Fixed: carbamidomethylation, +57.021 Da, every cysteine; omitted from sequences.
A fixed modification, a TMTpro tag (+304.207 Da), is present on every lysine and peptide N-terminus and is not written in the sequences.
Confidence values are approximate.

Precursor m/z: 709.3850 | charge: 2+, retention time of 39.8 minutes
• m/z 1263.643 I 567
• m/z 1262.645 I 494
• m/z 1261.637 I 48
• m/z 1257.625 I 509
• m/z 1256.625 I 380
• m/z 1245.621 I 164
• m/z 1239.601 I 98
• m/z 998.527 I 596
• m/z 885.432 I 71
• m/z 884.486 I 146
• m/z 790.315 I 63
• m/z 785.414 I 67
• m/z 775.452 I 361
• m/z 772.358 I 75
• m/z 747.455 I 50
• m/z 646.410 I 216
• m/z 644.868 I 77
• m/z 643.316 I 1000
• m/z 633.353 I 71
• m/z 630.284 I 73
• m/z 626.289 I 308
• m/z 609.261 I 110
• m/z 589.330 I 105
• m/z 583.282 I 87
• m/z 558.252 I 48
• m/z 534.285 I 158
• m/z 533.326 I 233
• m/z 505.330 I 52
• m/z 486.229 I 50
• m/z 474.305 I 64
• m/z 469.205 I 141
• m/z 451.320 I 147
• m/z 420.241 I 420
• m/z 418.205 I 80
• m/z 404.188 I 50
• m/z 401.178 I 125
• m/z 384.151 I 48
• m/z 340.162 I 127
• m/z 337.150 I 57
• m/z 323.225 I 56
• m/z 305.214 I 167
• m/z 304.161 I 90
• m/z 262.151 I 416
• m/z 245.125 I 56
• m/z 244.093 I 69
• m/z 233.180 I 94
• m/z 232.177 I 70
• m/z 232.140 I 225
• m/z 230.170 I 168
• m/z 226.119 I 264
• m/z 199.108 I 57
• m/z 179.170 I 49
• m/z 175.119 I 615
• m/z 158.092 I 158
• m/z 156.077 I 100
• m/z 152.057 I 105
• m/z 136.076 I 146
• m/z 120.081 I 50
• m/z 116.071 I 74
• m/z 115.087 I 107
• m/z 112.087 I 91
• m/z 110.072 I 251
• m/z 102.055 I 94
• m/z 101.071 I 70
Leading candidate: DILEPQNER
ID confidence: 0.99
Modifications: only the fixed ones | Theoretical neutral mass: 1416.7533 Da | Error: +1.5 ppm | Matched intensity: 45% | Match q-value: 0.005 | Source protein: Lipopolysaccharide-responsive and beige-like anchor protein (LRBA, P50851) | Species: Homo sapiens | Observed mass: 1416.755 Da | Residues the ladder does not order: P5-Q6
Fragment assignments: immonium Q 101.071, immonium E 102.055, immonium R-NH3 112.087, y1-NH3 158.092, y1 175.119, y2 304.161, whole tag 305.214, PQN internal 340.162, y3-NH3 401.178, y3 418.205, b1 420.241, EPQN internal 469.205, a2 505.330, b2 533.326, y5-NH3 626.289, y5 643.316, b3 646.410, a4 747.455, y6 772.358, b4 775.452, y8 998.527

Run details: The specimen is from Homo sapiens. Sample conditions: strain: HEK293; material: cells; fraction: 2. The protease used was trypsin. Tandem mass spectra were obtained on Q Exactive by means of HCD fragmentation.